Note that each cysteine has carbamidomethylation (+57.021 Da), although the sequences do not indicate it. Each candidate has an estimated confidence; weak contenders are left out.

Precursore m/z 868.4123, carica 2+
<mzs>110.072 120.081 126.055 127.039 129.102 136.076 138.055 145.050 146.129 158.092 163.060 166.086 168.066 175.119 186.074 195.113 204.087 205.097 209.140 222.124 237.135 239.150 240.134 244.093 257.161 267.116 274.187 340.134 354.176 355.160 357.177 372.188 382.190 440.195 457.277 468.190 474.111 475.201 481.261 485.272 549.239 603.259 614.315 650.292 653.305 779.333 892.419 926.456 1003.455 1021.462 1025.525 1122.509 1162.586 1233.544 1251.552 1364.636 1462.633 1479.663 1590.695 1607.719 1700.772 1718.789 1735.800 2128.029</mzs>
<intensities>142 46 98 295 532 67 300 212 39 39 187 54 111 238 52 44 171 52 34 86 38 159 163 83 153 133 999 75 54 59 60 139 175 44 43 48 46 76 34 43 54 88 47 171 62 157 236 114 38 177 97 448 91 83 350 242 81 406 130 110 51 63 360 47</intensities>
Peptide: KQDLETELETCDVR
Assignment confidence: 0.99
Modifications: only the fixed ones
Molecular formula: C70H118N20O29S
Calculated mass: 1734.8094 Da
Mass error: +0.4 ppm
Share of listed intensity explained: 54%
Cleavages seen: 11 of 13
Order not fixed by the main ion series: T10-D12
Fragment assignments:
158.092	y1-NH3
175.119	y1
239.150	b2-H2O
240.134	b2-NH3
244.093	internal-QD
257.161	b2
274.187	y2
354.176	b3-H2O
355.160	b3-NH3
357.177	internal-QDL
372.188	b3
457.277	a4
485.272	b4
614.315	b5
650.292	y5
779.333	y6
892.419	y7
1003.455	y8-H2O
1021.462	y8
1122.509	y9
1233.544	y10-H2O
1251.552	y10
1364.636	y11
1462.633	b12
1479.663	y12
1590.695	y13-NH3
1607.719	y13

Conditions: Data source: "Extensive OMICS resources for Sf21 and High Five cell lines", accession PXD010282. Species in the dataset: Spodoptera frugiperda and Trichoplusia ni. The sample: strain: Sf21; material: cells; extract: tryptic peptides, high pH reversed-phase prefractionated; method: MaxQuant Andromeda peak list, HCD FTMS. The proteins underwent trypsin digestion. Fragment m/z values are singly charged equivalents where a charge could be assigned, and as recorded otherwise.